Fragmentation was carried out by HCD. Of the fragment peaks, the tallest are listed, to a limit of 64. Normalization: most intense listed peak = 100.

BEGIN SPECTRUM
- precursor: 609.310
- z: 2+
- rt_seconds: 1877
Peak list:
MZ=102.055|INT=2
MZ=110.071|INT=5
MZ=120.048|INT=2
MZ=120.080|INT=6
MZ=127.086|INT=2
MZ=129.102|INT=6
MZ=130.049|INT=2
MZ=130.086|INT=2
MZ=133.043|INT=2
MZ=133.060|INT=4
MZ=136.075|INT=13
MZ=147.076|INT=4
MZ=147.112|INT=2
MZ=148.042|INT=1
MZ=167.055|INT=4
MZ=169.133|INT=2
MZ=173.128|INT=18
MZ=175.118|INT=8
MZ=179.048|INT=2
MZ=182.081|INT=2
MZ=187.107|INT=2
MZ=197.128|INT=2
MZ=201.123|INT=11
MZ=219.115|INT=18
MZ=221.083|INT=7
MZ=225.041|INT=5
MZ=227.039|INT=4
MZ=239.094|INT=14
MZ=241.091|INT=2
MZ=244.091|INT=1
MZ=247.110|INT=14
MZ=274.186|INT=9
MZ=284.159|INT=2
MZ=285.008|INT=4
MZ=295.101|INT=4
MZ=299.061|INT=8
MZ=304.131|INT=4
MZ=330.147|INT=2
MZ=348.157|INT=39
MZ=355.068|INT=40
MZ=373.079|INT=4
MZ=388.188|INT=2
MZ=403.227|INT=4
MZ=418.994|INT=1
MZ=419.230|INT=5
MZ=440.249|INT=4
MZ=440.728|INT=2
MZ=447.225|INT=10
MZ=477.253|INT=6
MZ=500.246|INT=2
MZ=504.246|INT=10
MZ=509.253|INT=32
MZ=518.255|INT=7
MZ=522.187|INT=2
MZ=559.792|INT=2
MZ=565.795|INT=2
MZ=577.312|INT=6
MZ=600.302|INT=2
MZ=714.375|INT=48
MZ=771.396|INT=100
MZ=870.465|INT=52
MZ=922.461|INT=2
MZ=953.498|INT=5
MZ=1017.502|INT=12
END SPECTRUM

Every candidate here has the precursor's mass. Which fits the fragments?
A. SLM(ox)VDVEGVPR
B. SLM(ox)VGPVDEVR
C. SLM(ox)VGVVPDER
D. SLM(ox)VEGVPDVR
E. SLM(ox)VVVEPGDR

B fits best. Matches (b and y ions) = 9 for A, 14 for B, 11 for C, 10 for D and 9 for E.

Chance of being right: 99%
Fragment ions: {"imm E": 102.055, "internal PV-CO": 169.133, "a2": 173.128, "y1": 175.118, "internal PV": 197.128, "b2": 201.123, "internal M(ox)V-CO": 219.115, "internal M(ox)V": 247.110, "y2": 274.186, "b3-CH4SO": 284.159, "internal M(ox)VG": 304.131, "b3-H2O": 330.147, "b3": 348.157, "y3": 403.227, "a4": 419.230, "b5-CH4SO": 440.249, "b4": 447.225, "y9-CH4SO++": 477.253, "y4-H2O": 500.246, "b5": 504.246, "y9++": 509.253, "y4": 518.255, "y10++": 565.795, "p-CH4SO++": 577.312, "p-H2O++": 600.302, "y6": 714.375, "y7": 771.396, "y8": 870.465, "y9-CH4SO": 953.498, "y9": 1017.502}